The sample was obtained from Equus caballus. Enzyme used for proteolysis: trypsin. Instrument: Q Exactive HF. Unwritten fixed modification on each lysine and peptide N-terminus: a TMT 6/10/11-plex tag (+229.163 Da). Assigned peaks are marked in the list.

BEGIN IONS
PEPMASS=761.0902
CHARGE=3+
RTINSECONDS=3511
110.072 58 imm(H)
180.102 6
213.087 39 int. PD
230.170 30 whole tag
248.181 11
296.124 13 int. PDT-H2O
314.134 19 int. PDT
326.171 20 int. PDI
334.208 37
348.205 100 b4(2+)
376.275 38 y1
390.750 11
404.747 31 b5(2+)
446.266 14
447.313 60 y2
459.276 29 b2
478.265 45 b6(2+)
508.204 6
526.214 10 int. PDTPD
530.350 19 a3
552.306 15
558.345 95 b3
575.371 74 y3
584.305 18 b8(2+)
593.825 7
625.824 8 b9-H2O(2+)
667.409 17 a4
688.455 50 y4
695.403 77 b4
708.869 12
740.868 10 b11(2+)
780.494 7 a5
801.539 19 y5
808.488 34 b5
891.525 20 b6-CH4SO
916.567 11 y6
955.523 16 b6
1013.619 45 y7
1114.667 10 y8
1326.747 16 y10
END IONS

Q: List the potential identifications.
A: TQVHIM(+15.99)PDTPDIIQAK
Probability: 0.99
Next best: none found

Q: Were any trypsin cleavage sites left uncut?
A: It has none.